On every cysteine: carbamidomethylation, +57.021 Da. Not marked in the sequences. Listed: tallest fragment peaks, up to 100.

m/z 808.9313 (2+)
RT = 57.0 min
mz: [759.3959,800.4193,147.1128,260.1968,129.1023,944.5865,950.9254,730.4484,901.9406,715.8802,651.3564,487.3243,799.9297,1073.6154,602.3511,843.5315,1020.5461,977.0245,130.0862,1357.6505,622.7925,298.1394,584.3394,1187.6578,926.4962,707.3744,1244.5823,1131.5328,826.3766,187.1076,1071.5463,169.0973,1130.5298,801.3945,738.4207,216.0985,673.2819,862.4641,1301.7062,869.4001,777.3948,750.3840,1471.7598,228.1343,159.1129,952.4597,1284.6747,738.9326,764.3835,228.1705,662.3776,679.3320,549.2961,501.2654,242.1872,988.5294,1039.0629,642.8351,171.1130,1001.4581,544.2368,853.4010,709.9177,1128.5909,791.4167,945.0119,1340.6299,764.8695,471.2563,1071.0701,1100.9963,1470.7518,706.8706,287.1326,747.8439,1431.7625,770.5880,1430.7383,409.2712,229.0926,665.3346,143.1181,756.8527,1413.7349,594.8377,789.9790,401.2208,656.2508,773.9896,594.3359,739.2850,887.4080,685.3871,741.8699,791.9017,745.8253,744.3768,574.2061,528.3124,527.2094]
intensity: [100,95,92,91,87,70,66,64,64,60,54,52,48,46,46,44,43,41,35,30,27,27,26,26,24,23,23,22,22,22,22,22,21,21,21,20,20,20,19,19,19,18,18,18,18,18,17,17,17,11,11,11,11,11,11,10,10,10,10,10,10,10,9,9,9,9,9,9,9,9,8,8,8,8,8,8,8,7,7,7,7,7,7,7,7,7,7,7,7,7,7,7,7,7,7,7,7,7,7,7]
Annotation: y(13)^2+ 759.40, p-NH3^2+ 800.42, y(1) 147.11, y(2) 260.20, y(1)-H2O 129.10, y(8) 944.59, y(6) 730.45, y(12)^2+ 715.88, y(11)^2+ 651.36, y(4) 487.32, p-H2O^2+ 799.93, y(9) 1073.62, y(5) 602.35, y(7) 843.53, y(1)-NH3 130.09, b(12) 1357.65, b(11)^2+ 622.79, b(3)-H2O 298.14, y(5)-H2O 584.34, y(10) 1187.66, y(12)-NH3^2+ 707.37, b(11) 1244.58, b(10) iso1 1131.53, b(2) 187.11, b(2)-H2O 169.10, b(10) 1130.53, b(6) 673.28, y(11) 1301.71, b(8)-H2O 869.40, y(13)-H2O^2+ 750.38, int. NI 228.13, a(2) 159.11, y(11)-NH3 1284.67, b(12)^2+ 679.33, y(2)-H2O 242.19, y(11)-NH3^2+ 642.84, b(5) 544.24, b(12)-NH3 1340.63, int. IKDN 471.26, b(13) 1470.75, y(12)-H2O^2+ 706.87, y(12) 1430.74, int. NN 229.09, y(12)-NH3 1413.73, y(10)^2+ iso1 594.84, b(6)-NH3 656.25, y(10)^2+ 594.34, b(8) 887.41, y(9)-H2O^2+ 528.31, b(5)-NH3 527.21
ID: VSENNETIKDNILK
Est. probability: 0.99
Not ruled out: none
Modifications: none | Chemical formula: C68H117N19O26 | Bonds covered: 13 of 13 | From protein: NK-tumor recognition protein (NKTR, P30414) | Position in protein: 1044-1057 | Taxon: Homo sapiens | Precursor neutral mass: 1615.848 Da | Residues whose order the peaks leave open: none

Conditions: The biological material was derived from Homo sapiens. Conditions of this sample: strain: HEK293T; material: cells. Protease used: trypsin. Frag. method: HCD.